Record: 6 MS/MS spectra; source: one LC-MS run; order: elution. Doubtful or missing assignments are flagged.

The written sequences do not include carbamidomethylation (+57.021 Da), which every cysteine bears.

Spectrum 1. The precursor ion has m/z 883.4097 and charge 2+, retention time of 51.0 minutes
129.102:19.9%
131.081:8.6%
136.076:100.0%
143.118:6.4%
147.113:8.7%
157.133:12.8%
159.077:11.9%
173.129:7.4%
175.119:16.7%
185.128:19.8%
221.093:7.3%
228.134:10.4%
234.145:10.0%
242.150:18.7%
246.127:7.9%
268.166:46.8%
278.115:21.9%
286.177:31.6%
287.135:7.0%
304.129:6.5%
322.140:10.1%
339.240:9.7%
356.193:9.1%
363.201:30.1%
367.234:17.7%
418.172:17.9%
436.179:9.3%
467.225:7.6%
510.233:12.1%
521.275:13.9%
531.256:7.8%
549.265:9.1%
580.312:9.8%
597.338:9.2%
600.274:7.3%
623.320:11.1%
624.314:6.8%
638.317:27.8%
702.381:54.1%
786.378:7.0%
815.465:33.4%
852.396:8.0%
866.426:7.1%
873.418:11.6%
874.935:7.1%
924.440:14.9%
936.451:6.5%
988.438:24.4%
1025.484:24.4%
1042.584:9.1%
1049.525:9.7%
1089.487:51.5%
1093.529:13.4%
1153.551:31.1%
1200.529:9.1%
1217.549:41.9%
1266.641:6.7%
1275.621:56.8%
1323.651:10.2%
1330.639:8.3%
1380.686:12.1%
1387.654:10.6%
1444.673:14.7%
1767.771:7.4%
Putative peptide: SAYGGLQTS(fo)SYLM(ox)STR, very likely, 85%
Mods: formylation on S9 and oxidation on M13
Theoretical neutral mass: 1764.7989 Da
Observed mass: 1764.805 Da
Explained peaks:
129.102:19.9% (?)
131.081:8.6% (a2)
136.076:100.0% (Y immonium)
143.118:6.4% (?)
147.113:8.7% (?)
157.133:12.8% (?)
159.077:11.9% (b2)
173.129:7.4% (?)
175.119:16.7% (y1)
185.128:19.8% (?)
221.093:7.3% (?)
228.134:10.4% (internal GGL)
234.145:10.0% (?)
242.150:18.7% (?)
246.127:7.9% (?)
268.166:46.8% (?)
278.115:21.9% (internal YGG)
286.177:31.6% (?)
287.135:7.0% (?)
304.129:6.5% (b3-H2O)
322.140:10.1% (b3)
339.240:9.7% (?)
356.193:9.1% (internal GGLQ)
363.201:30.1% (y3)
367.234:17.7% (?)
418.172:17.9% (b5-H2O)
436.179:9.3% (b5)
467.225:7.6% (?)
510.233:12.1% (y4)
521.275:13.9% (a6)
531.256:7.8% (b6-H2O)
549.265:9.1% (b6)
580.312:9.8% (?)
597.338:9.2% (?)
600.274:7.3% (y10-H2O²⁺)
623.320:11.1% (y5)
624.314:6.8% (?)
638.317:27.8% (?)
702.381:54.1% (?)
786.378:7.0% (y6)
815.465:33.4% (?)
852.396:8.0% (?)
866.426:7.1% (?)
873.418:11.6% (y7)
874.935:7.1% (?)
924.440:14.9% (y8-CH4SO)
936.451:6.5% (?)
988.438:24.4% (y8)
1025.484:24.4% (?)
1042.584:9.1% (?)
1049.525:9.7% (?)
1089.487:51.5% (y9)
1093.529:13.4% (?)
1153.551:31.1% (y10-CH4SO)
1200.529:9.1% (y10-NH3)
1217.549:41.9% (y10)
1266.641:6.7% (y11-CH4SO)
1275.621:56.8% (?)
1323.651:10.2% (y12-CH4SO)
1330.639:8.3% (y11)
1380.686:12.1% (y13-CH4SO)
1387.654:10.6% (y12)
1444.673:14.7% (y13)
1767.771:7.4% (?)

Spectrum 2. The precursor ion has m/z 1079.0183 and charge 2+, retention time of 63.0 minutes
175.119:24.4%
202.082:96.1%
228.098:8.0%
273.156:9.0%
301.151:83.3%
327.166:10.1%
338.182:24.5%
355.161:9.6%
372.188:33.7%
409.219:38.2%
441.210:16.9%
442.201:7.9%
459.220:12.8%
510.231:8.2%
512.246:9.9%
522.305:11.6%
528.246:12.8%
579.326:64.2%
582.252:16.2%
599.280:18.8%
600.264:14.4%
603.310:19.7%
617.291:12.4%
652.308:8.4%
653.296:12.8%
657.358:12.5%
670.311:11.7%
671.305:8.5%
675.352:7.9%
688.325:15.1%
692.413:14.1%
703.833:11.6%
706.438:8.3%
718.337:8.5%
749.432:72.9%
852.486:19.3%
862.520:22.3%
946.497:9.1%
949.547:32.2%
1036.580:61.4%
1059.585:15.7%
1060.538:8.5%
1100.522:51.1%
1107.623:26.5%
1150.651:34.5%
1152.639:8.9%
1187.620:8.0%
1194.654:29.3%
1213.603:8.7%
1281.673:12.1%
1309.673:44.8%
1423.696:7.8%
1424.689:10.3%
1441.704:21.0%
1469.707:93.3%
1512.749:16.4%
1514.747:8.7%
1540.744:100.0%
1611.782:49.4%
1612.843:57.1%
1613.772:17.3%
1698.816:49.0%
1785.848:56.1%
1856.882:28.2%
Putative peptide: SNVASSAACS(fo)SASSLGLGLAYR, very likely, 85%
Mods: formylation on S10
Theoretical neutral mass: 2156.0168 Da
Observed mass: 2156.022 Da
Explained peaks:
175.119:24.4% (y1)
202.082:96.1% (b2)
228.098:8.0% (?)
273.156:9.0% (a3)
301.151:83.3% (b3)
327.166:10.1% (?)
338.182:24.5% (y2)
355.161:9.6% (b4-NH3)
372.188:33.7% (b4)
409.219:38.2% (y3)
441.210:16.9% (b5-H2O)
442.201:7.9% (?)
459.220:12.8% (b5)
510.231:8.2% (?)
512.246:9.9% (?)
522.305:11.6% (y4)
528.246:12.8% (b6-H2O)
579.326:64.2% (y5)
582.252:16.2% (?)
599.280:18.8% (b7-H2O)
600.264:14.4% (b7-NH3)
603.310:19.7% (?)
617.291:12.4% (b7)
652.308:8.4% (?)
653.296:12.8% (?)
657.358:12.5% (?)
670.311:11.7% (b8-H2O)
671.305:8.5% (b8-NH3)
675.352:7.9% (?)
688.325:15.1% (b8)
692.413:14.1% (y6)
703.833:11.6% (?)
706.438:8.3% (?)
718.337:8.5% (?)
749.432:72.9% (y7)
852.486:19.3% (?)
862.520:22.3% (y8)
946.497:9.1% (?)
949.547:32.2% (y9)
1036.580:61.4% (y10)
1059.585:15.7% (?)
1060.538:8.5% (?)
1100.522:51.1% (?)
1107.623:26.5% (y11)
1150.651:34.5% (?)
1152.639:8.9% (?)
1187.620:8.0% (?)
1194.654:29.3% (y12)
1213.603:8.7% (?)
1281.673:12.1% (?)
1309.673:44.8% (y13)
1423.696:7.8% (?)
1424.689:10.3% (?)
1441.704:21.0% (?)
1469.707:93.3% (y14)
1512.749:16.4% (?)
1514.747:8.7% (?)
1540.744:100.0% (y15)
1611.782:49.4% (y16)
1612.843:57.1% (?)
1613.772:17.3% (?)
1698.816:49.0% (y17)
1785.848:56.1% (y18)
1856.882:28.2% (y19)

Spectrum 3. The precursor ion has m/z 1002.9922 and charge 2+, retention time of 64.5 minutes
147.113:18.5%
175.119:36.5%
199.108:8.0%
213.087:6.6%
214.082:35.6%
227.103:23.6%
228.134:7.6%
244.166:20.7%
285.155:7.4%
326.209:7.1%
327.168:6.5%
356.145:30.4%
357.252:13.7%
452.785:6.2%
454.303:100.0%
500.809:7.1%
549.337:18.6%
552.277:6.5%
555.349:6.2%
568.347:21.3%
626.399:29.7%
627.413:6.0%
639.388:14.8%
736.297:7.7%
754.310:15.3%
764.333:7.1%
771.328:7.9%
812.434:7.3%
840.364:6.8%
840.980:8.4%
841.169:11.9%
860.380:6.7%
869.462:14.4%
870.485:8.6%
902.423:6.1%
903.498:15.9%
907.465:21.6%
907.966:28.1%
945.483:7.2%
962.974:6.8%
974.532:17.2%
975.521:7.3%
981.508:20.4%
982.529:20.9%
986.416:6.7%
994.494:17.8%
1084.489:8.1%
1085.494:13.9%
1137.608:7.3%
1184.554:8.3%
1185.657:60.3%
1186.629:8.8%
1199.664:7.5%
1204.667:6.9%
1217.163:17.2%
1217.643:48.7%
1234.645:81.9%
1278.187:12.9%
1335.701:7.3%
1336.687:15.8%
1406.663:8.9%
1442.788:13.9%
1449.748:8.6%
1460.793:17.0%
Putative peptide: (ac)-GNIDNNTPYANSFTPPIK, likely, 80%
Observed mass: 2003.970 Da
Explained peaks:
147.113:18.5% (y1)
175.119:36.5% (?)
199.108:8.0% (?)
213.087:6.6% (?)
214.082:35.6% (b2)
227.103:23.6% (?)
228.134:7.6% (?)
244.166:20.7% (?)
285.155:7.4% (?)
326.209:7.1% (?)
327.168:6.5% (b3)
356.145:30.4% (?)
357.252:13.7% (y3)
452.785:6.2% (?)
454.303:100.0% (y4)
500.809:7.1% (?)
549.337:18.6% (?)
552.277:6.5% (?)
555.349:6.2% (y5)
568.347:21.3% (?)
626.399:29.7% (?)
627.413:6.0% (?)
639.388:14.8% (?)
736.297:7.7% (?)
754.310:15.3% (b7-NH3)
764.333:7.1% (?)
771.328:7.9% (b7)
812.434:7.3% (?)
840.364:6.8% (?)
840.980:8.4% (?)
841.169:11.9% (?)
860.380:6.7% (?)
869.462:14.4% (?)
870.485:8.6% (?)
902.423:6.1% (?)
903.498:15.9% (y8)
907.465:21.6% (?)
907.966:28.1% (?)
945.483:7.2% (?)
962.974:6.8% (?)
974.532:17.2% (y9)
975.521:7.3% (?)
981.508:20.4% (?)
982.529:20.9% (?)
986.416:6.7% (?)
994.494:17.8% (?)
1084.489:8.1% (b10-H2O)
1085.494:13.9% (?)
1137.608:7.3% (y10)
1184.554:8.3% (?)
1185.657:60.3% (?)
1186.629:8.8% (?)
1199.664:7.5% (?)
1204.667:6.9% (?)
1217.163:17.2% (?)
1217.643:48.7% (y11-NH3)
1234.645:81.9% (y11)
1278.187:12.9% (?)
1335.701:7.3% (y12)
1336.687:15.8% (?)
1406.663:8.9% (?)
1442.788:13.9% (?)
1449.748:8.6% (y13)
1460.793:17.0% (?)

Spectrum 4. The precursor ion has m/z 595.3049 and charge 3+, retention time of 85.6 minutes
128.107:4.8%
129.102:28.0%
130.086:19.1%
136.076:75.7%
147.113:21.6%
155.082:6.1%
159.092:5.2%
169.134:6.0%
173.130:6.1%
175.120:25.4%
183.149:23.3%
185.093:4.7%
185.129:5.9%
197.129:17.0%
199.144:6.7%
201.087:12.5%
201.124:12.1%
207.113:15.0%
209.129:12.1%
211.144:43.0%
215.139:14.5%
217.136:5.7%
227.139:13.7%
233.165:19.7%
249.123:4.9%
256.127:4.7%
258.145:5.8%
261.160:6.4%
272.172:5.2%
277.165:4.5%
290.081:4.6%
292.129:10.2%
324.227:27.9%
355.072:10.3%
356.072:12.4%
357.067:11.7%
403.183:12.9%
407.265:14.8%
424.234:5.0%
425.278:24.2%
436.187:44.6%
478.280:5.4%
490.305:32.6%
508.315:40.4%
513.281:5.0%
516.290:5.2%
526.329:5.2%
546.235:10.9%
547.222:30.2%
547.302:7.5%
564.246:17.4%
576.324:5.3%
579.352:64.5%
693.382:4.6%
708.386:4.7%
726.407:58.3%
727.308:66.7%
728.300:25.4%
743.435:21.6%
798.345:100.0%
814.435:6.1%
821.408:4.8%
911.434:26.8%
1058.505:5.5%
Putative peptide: (+26)-LALTTAEFLAYQCEK, very likely, 90%
Mods: an acetaldehyde adduct on the N-terminus
Theoretical neutral mass: 1782.8862 Da
Observed mass: 1782.893 Da
Explained peaks:
128.107:4.8% (?)
129.102:28.0% (y1-H2O)
130.086:19.1% (y1-NH3)
136.076:75.7% (Y immonium)
147.113:21.6% (y1)
155.082:6.1% (?)
159.092:5.2% (?)
169.134:6.0% (?)
173.130:6.1% (?)
175.120:25.4% (?)
183.149:23.3% (a2)
185.093:4.7% (?)
185.129:5.9% (internal AL)
197.129:17.0% (internal LT-H2O)
199.144:6.7% (?)
201.087:12.5% (internal AE)
201.124:12.1% (?)
207.113:15.0% (?)
209.129:12.1% (?)
211.144:43.0% (b2)
215.139:14.5% (internal LT)
217.136:5.7% (?)
227.139:13.7% (?)
233.165:19.7% (internal FL-CO)
249.123:4.9% (?)
256.127:4.7% (?)
258.145:5.8% (y2-H2O)
261.160:6.4% (internal FL)
272.172:5.2% (?)
277.165:4.5% (?)
290.081:4.6% (internal CE)
292.129:10.2% (internal YQ)
324.227:27.9% (b3)
355.072:10.3% (?)
356.072:12.4% (?)
357.067:11.7% (?)
403.183:12.9% (internal TTAE)
407.265:14.8% (b4-H2O)
424.234:5.0% (?)
425.278:24.2% (b4)
436.187:44.6% (y3)
478.280:5.4% (?)
490.305:32.6% (?)
508.315:40.4% (b5-H2O)
513.281:5.0% (?)
516.290:5.2% (?)
526.329:5.2% (b5)
546.235:10.9% (y4-H2O)
547.222:30.2% (y4-NH3)
547.302:7.5% (?)
564.246:17.4% (y4)
576.324:5.3% (?)
579.352:64.5% (b6-H2O)
693.382:4.6% (?)
708.386:4.7% (b7-H2O)
726.407:58.3% (b7)
727.308:66.7% (y5)
728.300:25.4% (?)
743.435:21.6% (?)
798.345:100.0% (y6)
814.435:6.1% (?)
821.408:4.8% (?)
911.434:26.8% (y7)
1058.505:5.5% (y8)

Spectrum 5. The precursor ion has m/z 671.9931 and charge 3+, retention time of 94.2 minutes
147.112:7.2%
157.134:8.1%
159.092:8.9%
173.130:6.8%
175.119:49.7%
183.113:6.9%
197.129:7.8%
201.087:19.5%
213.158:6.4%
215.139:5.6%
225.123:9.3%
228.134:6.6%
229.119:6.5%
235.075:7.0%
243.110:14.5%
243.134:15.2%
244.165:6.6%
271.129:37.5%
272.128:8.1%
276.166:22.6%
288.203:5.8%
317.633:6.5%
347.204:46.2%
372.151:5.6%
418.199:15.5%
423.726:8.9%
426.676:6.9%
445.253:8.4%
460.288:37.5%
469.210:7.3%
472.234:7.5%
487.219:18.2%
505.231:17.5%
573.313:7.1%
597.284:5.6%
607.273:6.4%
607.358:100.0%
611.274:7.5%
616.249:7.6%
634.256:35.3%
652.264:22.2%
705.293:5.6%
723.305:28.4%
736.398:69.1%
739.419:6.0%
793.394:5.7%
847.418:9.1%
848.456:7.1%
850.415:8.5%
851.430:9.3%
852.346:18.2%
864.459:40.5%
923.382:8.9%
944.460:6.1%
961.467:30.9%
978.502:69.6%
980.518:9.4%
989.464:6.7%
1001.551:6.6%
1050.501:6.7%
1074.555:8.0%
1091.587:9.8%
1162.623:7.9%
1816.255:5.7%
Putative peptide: (ac)-LDFSM(ox)AEALNQEFLATR, very likely, 90%
Mods: acetylation on the N-terminus and oxidation on M5
Theoretical neutral mass: 2012.9513 Da
Observed mass: 2012.957 Da
Explained peaks:
147.112:7.2% (?)
157.134:8.1% (?)
159.092:8.9% (?)
173.130:6.8% (?)
175.119:49.7% (y1)
183.113:6.9% (?)
197.129:7.8% (?)
201.087:19.5% (internal AE)
213.158:6.4% (?)
215.139:5.6% (?)
225.123:9.3% (?)
228.134:6.6% (internal LN)
229.119:6.5% (?)
235.075:7.0% (internal SM(ox))
243.110:14.5% (internal NQ)
243.134:15.2% (a2)
244.165:6.6% (?)
271.129:37.5% (b2)
272.128:8.1% (?)
276.166:22.6% (y2)
288.203:5.8% (?)
317.633:6.5% (?)
347.204:46.2% (y3)
372.151:5.6% (internal NQE)
418.199:15.5% (b3)
423.726:8.9% (y7-H2O²⁺)
426.676:6.9% (?)
445.253:8.4% (?)
460.288:37.5% (y4)
469.210:7.3% (?)
472.234:7.5% (?)
487.219:18.2% (b4-H2O)
505.231:17.5% (b4)
573.313:7.1% (?)
597.284:5.6% (?)
607.273:6.4% (?)
607.358:100.0% (y5)
611.274:7.5% (?)
616.249:7.6% (?)
634.256:35.3% (b5-H2O)
652.264:22.2% (b5)
705.293:5.6% (b6-H2O)
723.305:28.4% (b6)
736.398:69.1% (y6)
739.419:6.0% (?)
793.394:5.7% (?)
847.418:9.1% (?)
848.456:7.1% (?)
850.415:8.5% (?)
851.430:9.3% (?)
852.346:18.2% (b7)
864.459:40.5% (y7)
923.382:8.9% (b8)
944.460:6.1% (?)
961.467:30.9% (y8-NH3)
978.502:69.6% (y8)
980.518:9.4% (?)
989.464:6.7% (?)
1001.551:6.6% (?)
1050.501:6.7% (?)
1074.555:8.0% (y9-NH3)
1091.587:9.8% (y9)
1162.623:7.9% (y10)
1816.255:5.7% (?)

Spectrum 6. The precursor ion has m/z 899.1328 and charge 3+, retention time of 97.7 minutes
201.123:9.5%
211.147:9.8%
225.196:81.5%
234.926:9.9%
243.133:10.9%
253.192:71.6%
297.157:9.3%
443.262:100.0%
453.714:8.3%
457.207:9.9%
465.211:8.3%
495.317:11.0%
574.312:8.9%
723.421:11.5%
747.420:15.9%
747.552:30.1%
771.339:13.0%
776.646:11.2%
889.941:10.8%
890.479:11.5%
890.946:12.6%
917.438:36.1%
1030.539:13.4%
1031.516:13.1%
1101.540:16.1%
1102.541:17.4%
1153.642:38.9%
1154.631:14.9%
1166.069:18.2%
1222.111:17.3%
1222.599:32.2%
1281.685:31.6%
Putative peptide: (+26)-LLIEMEQRLEQGQAIDDLMPAQK, long shot, 35%
Observed mass: 2694.377 Da
Explained peaks:
201.123:9.5% (?)
211.147:9.8% (?)
225.196:81.5% (a2)
234.926:9.9% (?)
243.133:10.9% (internal IE)
253.192:71.6% (b2)
297.157:9.3% (internal PAQ)
443.262:100.0% (y4)
453.714:8.3% (?)
457.207:9.9% (?)
465.211:8.3% (?)
495.317:11.0% (b4)
574.312:8.9% (y5)
723.421:11.5% (?)
747.420:15.9% (?)
747.552:30.1% (?)
771.339:13.0% (?)
776.646:11.2% (?)
889.941:10.8% (?)
890.479:11.5% (?)
890.946:12.6% (?)
917.438:36.1% (y8)
1030.539:13.4% (y9)
1031.516:13.1% (?)
1101.540:16.1% (y10)
1102.541:17.4% (y10+i)
1153.642:38.9% (?)
1154.631:14.9% (?)
1166.069:18.2% (?)
1222.111:17.3% (y21²⁺)
1222.599:32.2% (?)
1281.685:31.6% (b10)

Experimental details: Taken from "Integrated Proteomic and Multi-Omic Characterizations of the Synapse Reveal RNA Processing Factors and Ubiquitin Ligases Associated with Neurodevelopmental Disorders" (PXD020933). The study covers Homo sapiens and Mus musculus. Proteolysis: trypsin. Spectra from Q Exactive, fragmentation method HCD.